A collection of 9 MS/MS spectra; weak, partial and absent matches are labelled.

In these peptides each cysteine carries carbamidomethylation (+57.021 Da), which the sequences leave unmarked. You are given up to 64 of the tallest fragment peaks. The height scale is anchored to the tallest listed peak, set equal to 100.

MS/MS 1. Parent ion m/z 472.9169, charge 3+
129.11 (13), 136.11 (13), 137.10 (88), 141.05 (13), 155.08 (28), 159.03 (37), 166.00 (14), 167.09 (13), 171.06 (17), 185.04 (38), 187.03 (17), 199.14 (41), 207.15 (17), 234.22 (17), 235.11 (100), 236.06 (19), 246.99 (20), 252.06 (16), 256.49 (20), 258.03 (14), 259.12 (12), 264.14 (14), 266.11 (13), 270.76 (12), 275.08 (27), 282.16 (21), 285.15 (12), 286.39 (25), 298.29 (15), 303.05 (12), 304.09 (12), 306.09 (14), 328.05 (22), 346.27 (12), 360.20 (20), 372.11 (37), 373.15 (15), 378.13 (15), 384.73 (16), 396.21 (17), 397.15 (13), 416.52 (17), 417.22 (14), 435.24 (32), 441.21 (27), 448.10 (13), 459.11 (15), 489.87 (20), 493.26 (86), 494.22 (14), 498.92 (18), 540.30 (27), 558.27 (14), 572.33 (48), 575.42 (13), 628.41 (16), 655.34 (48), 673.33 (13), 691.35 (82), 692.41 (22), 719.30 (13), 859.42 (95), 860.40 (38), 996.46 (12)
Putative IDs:
  VSPHHPAPTPNPR[+10.0083] - confident, 99%
What each peak is:
159.03 → a2+
185.04 → y1+
187.03 → b2+
264.14 → y2-H2O+
266.11 → b3-H2O+
282.16 → y2+
328.05 → b6++
346.27 → y6++
396.21 → y3+
493.26 → y4+
494.22 → y4+ iso1
498.92 → y9++
558.27 → b5+
655.34 → b6+
691.35 → y6+
692.41 → y6+ iso1
859.42 → y8+
860.40 → y8+ iso1
996.46 → y9+

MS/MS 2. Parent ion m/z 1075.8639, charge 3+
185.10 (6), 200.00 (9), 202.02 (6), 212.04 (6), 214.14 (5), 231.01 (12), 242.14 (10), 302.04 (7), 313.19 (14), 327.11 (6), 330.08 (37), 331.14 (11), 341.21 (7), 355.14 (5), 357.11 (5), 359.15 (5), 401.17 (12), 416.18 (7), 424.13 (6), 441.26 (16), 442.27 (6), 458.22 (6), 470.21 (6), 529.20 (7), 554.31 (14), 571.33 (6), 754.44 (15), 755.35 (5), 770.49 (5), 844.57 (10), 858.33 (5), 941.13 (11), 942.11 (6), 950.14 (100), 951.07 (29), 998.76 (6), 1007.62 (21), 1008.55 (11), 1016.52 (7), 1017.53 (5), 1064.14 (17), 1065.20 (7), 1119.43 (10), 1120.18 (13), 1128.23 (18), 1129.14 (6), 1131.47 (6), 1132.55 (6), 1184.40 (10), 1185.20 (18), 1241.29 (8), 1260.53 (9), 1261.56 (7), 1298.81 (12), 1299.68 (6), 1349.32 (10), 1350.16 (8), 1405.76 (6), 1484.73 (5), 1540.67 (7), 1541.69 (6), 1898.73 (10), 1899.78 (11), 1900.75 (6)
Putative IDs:
  DDVAQTDLLQIDPNFGSK[+8.0142]EDFDSLLQSAK[+8.0142] - confident, 99%
What each peak is:
231.01 → b2+
302.04 → a3+
313.19 → y3+
330.08 → b3+
401.17 → b4+
424.13 → y4-NH3+
441.26 → y4+
442.27 → y4+ iso1
529.20 → b5+
554.31 → y5+
754.44 → y7+
755.35 → y7+ iso1
844.57 → y15++
858.33 → b8+
941.13 → y17-H2O++
950.14 → y17++
1007.62 → y18++
1016.52 → y9+
1017.53 → y9+ iso1
1064.14 → y19++
1128.23 → y20++
1131.47 → y10+
1184.40 → y21++
1241.29 → y22++
1260.53 → y11+
1261.56 → y11+ iso1
1298.81 → y23++
1349.32 → y24++
1540.67 → y14+
1541.69 → y14+ iso1

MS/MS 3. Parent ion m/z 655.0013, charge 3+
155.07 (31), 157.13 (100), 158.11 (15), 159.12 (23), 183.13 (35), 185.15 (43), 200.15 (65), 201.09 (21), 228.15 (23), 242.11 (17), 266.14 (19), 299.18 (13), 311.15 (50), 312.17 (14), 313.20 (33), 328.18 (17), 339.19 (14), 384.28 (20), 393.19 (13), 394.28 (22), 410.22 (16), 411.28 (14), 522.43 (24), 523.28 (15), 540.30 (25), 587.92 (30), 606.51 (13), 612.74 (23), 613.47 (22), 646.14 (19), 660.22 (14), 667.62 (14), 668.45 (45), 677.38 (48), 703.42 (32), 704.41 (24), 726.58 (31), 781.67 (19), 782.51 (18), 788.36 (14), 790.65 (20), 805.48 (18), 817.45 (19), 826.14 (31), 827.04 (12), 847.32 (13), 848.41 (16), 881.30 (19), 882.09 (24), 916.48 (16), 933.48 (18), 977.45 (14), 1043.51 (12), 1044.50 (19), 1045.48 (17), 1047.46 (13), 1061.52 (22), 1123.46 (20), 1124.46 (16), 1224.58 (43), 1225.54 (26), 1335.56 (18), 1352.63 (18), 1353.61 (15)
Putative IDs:
  ALQAQVQYQQQHEQQK[+8.0142] - confident, 99%
What each peak is:
155.07 → y1+
157.13 → a2+
185.15 → b2+
266.14 → y2-NH3+
313.20 → b3+
339.19 → y5++
384.28 → b4+
394.28 → y3-NH3+
411.28 → y3+
522.43 → y8-H2O++ or y4-H2O+
540.30 → y4+
612.74 → y9++
677.38 → y5+
703.42 → b12-H2O++
726.58 → y11++
788.36 → y6-NH3+
790.65 → y12++
805.48 → y6+
826.14 → y13++
916.48 → y7-NH3+
933.48 → y7+
1043.51 → y8-H2O+
1044.50 → y8-NH3+
1061.52 → y8+
1224.58 → y9+
1225.54 → y9+ iso1
1352.63 → y10+
1353.61 → y10+ iso1

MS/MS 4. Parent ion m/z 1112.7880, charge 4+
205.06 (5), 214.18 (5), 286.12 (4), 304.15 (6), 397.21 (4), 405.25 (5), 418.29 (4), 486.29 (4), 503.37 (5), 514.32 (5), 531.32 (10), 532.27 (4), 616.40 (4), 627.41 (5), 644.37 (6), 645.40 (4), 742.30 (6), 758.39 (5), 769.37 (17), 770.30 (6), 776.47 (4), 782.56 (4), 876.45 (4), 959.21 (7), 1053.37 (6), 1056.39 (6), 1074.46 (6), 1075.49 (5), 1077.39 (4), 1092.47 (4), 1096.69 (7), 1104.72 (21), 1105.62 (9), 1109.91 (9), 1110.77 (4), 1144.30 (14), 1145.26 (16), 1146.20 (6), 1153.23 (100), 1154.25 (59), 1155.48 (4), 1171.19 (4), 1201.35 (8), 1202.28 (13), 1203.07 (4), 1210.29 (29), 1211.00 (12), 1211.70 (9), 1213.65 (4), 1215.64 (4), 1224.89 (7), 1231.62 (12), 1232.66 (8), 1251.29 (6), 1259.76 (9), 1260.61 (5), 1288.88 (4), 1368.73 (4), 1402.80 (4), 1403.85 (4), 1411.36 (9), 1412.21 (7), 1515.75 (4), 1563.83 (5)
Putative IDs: unknown

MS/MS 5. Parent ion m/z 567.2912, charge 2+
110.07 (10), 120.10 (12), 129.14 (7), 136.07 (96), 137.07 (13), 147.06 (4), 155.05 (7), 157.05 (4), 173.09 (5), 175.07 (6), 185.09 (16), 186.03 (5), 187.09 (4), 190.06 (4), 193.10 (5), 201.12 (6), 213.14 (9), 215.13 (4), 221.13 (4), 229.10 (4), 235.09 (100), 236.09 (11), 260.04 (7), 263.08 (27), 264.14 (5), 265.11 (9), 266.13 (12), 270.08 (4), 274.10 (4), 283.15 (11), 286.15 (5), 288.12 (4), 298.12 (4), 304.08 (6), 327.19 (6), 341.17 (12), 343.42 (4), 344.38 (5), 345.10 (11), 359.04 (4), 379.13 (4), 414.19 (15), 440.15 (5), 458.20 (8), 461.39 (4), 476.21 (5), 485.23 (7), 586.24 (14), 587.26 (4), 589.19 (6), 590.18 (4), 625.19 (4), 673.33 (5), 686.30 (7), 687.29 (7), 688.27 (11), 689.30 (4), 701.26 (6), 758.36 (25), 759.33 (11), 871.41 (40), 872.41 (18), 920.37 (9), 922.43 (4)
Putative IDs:
  YVLGDTAMQK[+8.0142] - confident, 99%
What each peak is:
155.05 → y1+
235.09 → a2+
263.08 → b2+
265.11 → y2-H2O+
266.13 → y2-NH3+
283.15 → y2+
414.19 → y3+
485.23 → y4+
586.24 → y5+
587.26 → y5+ iso1
701.26 → y6+
758.36 → y7+
759.33 → y7+ iso1
871.41 → y8+
872.41 → y8+ iso1

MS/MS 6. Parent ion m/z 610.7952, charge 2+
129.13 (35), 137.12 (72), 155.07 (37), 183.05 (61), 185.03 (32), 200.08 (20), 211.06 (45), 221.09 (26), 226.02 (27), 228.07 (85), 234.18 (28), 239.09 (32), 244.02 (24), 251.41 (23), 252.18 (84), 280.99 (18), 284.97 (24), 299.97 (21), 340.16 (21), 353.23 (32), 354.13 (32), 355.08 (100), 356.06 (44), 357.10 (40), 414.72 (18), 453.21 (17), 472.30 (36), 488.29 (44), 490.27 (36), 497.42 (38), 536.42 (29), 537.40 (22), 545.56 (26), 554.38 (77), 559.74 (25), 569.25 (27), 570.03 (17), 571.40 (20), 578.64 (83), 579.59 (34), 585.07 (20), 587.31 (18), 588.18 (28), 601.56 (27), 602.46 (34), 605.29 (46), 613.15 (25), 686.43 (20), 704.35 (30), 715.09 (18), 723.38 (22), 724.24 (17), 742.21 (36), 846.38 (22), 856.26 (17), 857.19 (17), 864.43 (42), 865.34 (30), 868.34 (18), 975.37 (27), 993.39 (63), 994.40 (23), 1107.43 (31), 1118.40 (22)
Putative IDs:
  LNECVDHTPK[+8.0142] - confident, 99%
What each peak is:
137.12 → y1-H2O+
155.07 → y1+
200.08 → a2+
211.06 → b2-NH3+
228.07 → b2+
234.18 → y2-H2O+
252.18 → y2+
340.16 → b3-NH3+
353.23 → y3+
490.27 → y4+
497.42 → y8++
554.38 → y9++
587.31 → y5-H2O+
605.29 → y5+
704.35 → y6+
846.38 → y7-H2O+
864.43 → y7+
865.34 → y7+ iso1
868.34 → b7+
993.39 → y8+
994.40 → y8+ iso1
1107.43 → y9+

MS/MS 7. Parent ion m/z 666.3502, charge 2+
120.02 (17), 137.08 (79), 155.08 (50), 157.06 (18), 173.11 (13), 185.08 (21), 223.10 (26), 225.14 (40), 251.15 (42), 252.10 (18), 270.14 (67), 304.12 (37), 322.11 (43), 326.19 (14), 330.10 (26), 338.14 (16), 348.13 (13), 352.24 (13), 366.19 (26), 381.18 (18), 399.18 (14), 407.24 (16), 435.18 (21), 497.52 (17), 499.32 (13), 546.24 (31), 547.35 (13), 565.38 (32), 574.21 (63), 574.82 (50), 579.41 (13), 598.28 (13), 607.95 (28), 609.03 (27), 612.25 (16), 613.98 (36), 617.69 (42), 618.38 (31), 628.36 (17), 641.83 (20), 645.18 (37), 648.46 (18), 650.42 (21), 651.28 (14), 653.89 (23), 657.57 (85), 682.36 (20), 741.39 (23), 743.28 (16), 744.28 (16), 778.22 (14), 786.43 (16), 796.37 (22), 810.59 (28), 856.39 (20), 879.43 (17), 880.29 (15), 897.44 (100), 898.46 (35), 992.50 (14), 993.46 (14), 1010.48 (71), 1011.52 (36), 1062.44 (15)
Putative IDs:
  PSHLTNK[+8.0142]FEDK[+8.0142] - confident, 99%
What each peak is:
120.02 → imm. F
137.08 → y1-H2O+
155.08 → y1+
157.06 → a2+
185.08 → b2+
270.14 → y2+
304.12 → b3-H2O+
322.11 → b3+
381.18 → y3-H2O+
399.18 → y3+
407.24 → a4+
435.18 → b4+
546.24 → y4+
547.35 → y4+ iso1
574.21 → y9++
617.69 → y10++
650.42 → b6+
657.57 → prec-H2O++
682.36 → y5+
786.43 → b7+
796.37 → y6+
879.43 → y7-H2O+
897.44 → y7+
898.46 → y7+ iso1
992.50 → y8-H2O+
993.46 → y8-NH3+
1010.48 → y8+
1011.52 → y8+ iso1
1062.44 → b9+

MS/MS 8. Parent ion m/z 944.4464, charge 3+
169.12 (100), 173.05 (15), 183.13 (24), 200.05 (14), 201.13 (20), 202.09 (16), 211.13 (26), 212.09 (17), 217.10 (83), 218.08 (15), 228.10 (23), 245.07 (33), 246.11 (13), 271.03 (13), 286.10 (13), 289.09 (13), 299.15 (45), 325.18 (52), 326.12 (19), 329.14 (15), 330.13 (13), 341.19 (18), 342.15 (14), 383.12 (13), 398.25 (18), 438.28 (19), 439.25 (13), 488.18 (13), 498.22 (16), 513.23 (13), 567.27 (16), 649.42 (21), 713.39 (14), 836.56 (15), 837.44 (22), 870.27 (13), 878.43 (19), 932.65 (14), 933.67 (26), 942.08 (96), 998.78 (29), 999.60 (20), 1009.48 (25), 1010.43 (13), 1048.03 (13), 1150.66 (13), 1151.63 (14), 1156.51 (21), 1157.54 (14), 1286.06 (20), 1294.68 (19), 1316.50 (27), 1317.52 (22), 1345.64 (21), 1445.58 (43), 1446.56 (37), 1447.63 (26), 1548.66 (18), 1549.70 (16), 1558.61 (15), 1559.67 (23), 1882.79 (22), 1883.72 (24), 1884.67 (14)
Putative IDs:
  LMSSNSTDLPLNIECFMNDK[+8.0142]DVSGK[+8.0142] - confident, 99%
What each peak is:
212.09 → y2+
217.10 → a2+
245.07 → b2+
299.15 → y3+
325.18 → y6++
398.25 → y4+
513.23 → y5+
649.42 → y6+
878.43 → y8+
942.08 → y16++
998.78 → y17++
1009.48 → y9+
1010.43 → y9+ iso1
1156.51 → y10+
1157.54 → y10+ iso1
1316.50 → y11+
1317.52 → y11+ iso1
1445.58 → y12+
1446.56 → y12+ iso1
1558.61 → y13+
1882.79 → y16+
1883.72 → y16+ iso1

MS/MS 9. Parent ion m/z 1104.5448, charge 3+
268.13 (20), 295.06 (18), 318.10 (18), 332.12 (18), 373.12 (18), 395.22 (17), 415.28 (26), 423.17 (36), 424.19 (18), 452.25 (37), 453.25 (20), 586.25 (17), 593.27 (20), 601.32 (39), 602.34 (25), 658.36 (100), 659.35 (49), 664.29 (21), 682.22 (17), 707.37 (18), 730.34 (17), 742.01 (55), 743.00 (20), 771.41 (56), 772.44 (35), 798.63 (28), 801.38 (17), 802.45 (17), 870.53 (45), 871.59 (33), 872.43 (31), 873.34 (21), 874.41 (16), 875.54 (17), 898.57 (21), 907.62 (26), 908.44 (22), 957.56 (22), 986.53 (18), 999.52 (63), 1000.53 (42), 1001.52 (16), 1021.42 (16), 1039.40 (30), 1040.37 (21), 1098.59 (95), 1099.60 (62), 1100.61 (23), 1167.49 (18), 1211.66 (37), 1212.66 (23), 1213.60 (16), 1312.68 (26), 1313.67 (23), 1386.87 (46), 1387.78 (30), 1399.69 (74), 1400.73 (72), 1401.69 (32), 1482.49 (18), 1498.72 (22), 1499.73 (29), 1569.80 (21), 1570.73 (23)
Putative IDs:
  M[+15.9949]FQSTAGSGGVQEDALM[+15.9949]AVSTLVEVLGGEFLK[+8.0142] - confident, 99%
What each peak is:
268.13 → y2+
295.06 → b2+
395.22 → a3+
415.28 → y3+
423.17 → b3+
593.27 → b5-H2O+
601.32 → y5+
658.36 → y6+
659.35 → y6+ iso1
664.29 → b6-H2O+
682.22 → b6+
771.41 → y7+
772.44 → y7+ iso1
798.63 → b16++
870.53 → y8+
898.57 → b18-H2O++
907.62 → b18++
999.52 → y9+
1021.42 → b11-H2O+
1039.40 → b11+
1040.37 → b11+ iso1
1098.59 → y10+
1099.60 → y10+ iso1
1167.49 → b12+
1211.66 → y11+
1212.66 → y11+ iso1
1312.68 → y12+
1313.67 → y12+ iso1
1399.69 → y13+
1400.73 → y13+ iso1
1482.49 → b15+
1498.72 → y14+
1569.80 → y15+

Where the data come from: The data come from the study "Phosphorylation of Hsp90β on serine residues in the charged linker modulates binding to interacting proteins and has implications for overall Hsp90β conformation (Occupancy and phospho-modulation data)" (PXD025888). The biological material was derived from Homo sapiens. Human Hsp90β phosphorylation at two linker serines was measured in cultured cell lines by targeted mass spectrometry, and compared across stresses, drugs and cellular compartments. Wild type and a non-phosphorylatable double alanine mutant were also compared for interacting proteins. MS instrument: Orbitrap Fusion. Low-resolution MS/MS; allow 0.5 m/z on fragment masses.